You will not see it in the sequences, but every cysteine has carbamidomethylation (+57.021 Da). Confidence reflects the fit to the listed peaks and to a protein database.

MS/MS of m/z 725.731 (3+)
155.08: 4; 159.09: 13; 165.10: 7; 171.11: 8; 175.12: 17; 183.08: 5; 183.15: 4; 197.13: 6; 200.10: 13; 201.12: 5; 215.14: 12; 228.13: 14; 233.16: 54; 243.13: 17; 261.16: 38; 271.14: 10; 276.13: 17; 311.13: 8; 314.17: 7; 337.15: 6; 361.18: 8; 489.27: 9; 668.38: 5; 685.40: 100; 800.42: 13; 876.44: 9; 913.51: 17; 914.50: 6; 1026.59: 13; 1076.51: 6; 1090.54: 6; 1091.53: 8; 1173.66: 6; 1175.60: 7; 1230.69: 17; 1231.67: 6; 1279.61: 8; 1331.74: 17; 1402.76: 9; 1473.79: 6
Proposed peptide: FLLEAQAATGFLLDPVKGER
Match probability: 99%
Modified residues: none
Formula: C100H159N25O29
Theoretical neutral mass: 2174.1736 Da
Intensity explained: 73%
Backbone bonds with an ion: 13 of 19
Species: Felis catus
Stretches of unproven order: F1-L2, L3-Q6, P15-V16, G18-E19
Interpreted peaks:
175.12,y(1)
197.13,int. PV
200.10,int. AQ
215.14,int. LE-CO
233.16,a(2)
243.13,int. LE
261.16,b(2)
271.14,int. AQA
314.17,int. LEA
361.18,y(3)
489.27,y(4)
668.38,y(6)-NH3
685.40,y(6)
800.42,y(7)
913.51,y(8)
1026.59,y(9)
1173.66,y(10)
1230.69,y(11)
1331.74,y(12)
1402.76,y(13)
1473.79,y(14)

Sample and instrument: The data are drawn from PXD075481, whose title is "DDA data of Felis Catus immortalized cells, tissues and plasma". Sample origin: Felis catus. The sample: material: brain tissue; health: healthy. The proteins were cleaved with trypsin. Fragmentation by HCD; spectra measured on Q Exactive HF.